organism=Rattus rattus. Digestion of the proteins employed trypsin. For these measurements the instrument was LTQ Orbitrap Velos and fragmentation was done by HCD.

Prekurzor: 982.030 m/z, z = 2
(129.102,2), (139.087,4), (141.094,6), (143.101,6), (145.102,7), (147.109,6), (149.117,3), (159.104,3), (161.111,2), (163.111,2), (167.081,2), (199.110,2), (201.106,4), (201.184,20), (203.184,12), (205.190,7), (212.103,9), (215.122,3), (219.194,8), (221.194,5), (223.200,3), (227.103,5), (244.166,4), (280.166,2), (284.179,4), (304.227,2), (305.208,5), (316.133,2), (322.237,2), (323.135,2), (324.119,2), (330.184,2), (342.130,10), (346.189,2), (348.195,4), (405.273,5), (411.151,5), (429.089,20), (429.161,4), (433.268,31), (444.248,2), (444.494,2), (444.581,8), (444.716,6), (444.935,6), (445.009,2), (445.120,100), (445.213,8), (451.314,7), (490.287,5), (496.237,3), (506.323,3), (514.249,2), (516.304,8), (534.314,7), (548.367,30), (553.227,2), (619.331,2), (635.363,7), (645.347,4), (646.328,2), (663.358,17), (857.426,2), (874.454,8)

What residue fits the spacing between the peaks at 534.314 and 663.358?
The two peaks differ by 129.044; this matches glutamate (E), residue mass 129.043.

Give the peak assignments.
* 305.208 = cleaved tag
* 324.119 = PED-H2O internal
* 342.130 = PED internal
* 405.273 = a_1
* 429.161 = PEDS internal
* 433.268 = b_1
* 451.314 = y_1
* 506.323 = a_2
* 516.304 = b_2-H2O
* 534.314 = b_2
* 548.367 = y_2
* 553.227 = PNPED internal
* 635.363 = a_3
* 645.347 = b_3-H2O
* 646.328 = b_3-NH3
* 663.358 = b_3
* 857.426 = b_5-NH3
* 874.454 = b_5

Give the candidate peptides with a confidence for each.
(itraq8)-QTEPNPEDSLPK(itraq8)
Posterior probability: 99%
Other possibilities: none